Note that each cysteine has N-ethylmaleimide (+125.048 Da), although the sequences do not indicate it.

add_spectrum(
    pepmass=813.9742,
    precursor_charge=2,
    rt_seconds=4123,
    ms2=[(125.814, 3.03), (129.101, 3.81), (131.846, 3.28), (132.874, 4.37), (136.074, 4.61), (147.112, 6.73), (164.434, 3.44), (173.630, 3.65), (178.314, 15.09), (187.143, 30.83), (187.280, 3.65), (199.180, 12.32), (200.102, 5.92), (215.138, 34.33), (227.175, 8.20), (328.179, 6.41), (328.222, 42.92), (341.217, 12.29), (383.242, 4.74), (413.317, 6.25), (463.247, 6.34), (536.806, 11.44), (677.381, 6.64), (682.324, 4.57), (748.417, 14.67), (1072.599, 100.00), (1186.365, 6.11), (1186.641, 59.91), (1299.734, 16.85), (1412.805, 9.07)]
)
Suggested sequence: TILINPNIATIQTSK
Match confidence: 99%
Monoisotopic mass: 1625.9352 Da
Precursor error: -0.8 ppm
Intensity explained: 83%
Backbone bonds with an ion: 8 of 14
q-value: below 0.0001
Cleavage: one end was not made by the enzyme
Identified fragments: y10 = 1072.599, y11 = 1186.641, b3 = 328.222, b2 = 215.138, a2 = 187.143, y12 = 1299.734, y7 = 748.417, internal IL-CO = 199.180, internal LIN = 341.217, y10^2 = 536.806, y13 = 1412.805, internal IL = 227.175, y1 = 147.112, y6 = 677.381, y4 = 463.247, y1-H2O = 129.101

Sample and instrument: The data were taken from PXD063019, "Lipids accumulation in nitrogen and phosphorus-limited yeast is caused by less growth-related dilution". The study's record names Yarrowia lipolytica and Rhodotorula toruloides. Sample details: strain: IFO0880; material: cells; method: label-free data-dependent acquisition, Orbitrap Fusion Lumos. Proteolysis: trypsin. How were the ions fragmented? By HCD.